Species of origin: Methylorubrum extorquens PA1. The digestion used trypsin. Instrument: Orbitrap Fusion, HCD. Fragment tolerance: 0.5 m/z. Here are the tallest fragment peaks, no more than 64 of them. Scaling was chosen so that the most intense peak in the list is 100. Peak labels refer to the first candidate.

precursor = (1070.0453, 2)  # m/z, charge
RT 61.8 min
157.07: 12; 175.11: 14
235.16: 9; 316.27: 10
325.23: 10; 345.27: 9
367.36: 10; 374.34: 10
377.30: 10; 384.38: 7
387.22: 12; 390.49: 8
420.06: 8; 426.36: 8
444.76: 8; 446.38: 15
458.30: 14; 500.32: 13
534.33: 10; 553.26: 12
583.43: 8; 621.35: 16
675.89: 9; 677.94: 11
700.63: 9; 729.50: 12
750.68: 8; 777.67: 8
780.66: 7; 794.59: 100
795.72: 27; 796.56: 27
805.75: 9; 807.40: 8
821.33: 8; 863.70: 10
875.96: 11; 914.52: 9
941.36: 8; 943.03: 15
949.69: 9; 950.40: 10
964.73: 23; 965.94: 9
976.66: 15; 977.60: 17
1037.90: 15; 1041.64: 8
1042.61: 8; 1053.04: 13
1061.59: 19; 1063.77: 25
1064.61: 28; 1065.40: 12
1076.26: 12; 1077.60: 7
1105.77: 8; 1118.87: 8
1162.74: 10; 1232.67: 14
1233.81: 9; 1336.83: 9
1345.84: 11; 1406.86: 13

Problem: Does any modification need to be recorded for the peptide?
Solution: No, there is none to report.

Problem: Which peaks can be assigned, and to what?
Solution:
157.07 a2+ or y1-H2O+
175.11 y1+
446.38 y4+
500.32 b5+
553.26 b6-H2O+
583.43 y5+
794.59 y7+
795.72 y7+ isotope
964.73 y9+
977.60 b10+
1063.77 y10+
1162.74 y11+
1232.67 b13+
1233.81 b13+ isotope
1345.84 b14+

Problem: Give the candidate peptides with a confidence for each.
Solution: AIADEAYAGDVVGIPNHGTLR
Confidence: high

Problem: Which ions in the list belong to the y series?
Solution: y1, y4, y5, y7, y9, y10 and y11.

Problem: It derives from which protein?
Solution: Peptide chain release factor 3 (prfC, A0A1S1P0P6), residues 359 to 379.

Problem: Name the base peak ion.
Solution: Peak at m/z 794.59, assigned y7+: the last 7 residues (PNHGTLR), charge 1+.